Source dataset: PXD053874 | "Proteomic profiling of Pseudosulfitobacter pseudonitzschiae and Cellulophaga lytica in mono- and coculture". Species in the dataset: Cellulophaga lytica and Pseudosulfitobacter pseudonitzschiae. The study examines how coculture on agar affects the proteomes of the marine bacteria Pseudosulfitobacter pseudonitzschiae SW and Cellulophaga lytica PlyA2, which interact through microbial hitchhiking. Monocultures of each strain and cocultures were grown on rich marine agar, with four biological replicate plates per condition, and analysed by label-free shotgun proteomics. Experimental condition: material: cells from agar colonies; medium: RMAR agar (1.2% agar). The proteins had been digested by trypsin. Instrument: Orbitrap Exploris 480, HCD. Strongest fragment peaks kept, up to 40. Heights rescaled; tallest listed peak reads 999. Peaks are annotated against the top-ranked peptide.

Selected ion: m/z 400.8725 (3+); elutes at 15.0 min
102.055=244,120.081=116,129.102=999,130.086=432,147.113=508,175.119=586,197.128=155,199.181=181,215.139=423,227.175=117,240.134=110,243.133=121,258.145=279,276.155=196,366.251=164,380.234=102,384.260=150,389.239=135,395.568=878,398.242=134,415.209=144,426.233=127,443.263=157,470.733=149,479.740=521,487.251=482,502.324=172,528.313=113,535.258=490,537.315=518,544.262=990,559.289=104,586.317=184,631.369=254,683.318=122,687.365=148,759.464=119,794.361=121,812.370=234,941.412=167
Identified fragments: 102.06 -> imm. E, 129.10 -> y1-H2O, 130.09 -> y1-NH3, 147.11 -> y1, 215.14 -> a2, 243.13 -> b2, 258.15 -> y2-H2O, 276.16 -> y2, 470.73 -> y7-H2O++, 479.74 -> y7++, 535.26 -> y8-H2O++, 544.26 -> y8++, 559.29 -> y4
Proposed sequence: LEENRPWEK
ID confidence: very high, 99%
Modifications: none; Molecular formula: C53H81N15O17; Monoisotopic mass: 1199.5935 Da; Intensity explained: 48%; Cleavages seen: 5 of 8; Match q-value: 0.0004; Protein match: Phosphoribosylformylglycinamidine synthase (purL, F0RIM6); Location: 307-315; Taxon: Cellulophaga lytica
Apparently also in the isolation window: KGTGVKELLEK (3+, m/z 401.24): 389.24 -> y3, 443.26 -> b5, 502.32 -> y4, 631.37 -> y5, 759.46 -> y6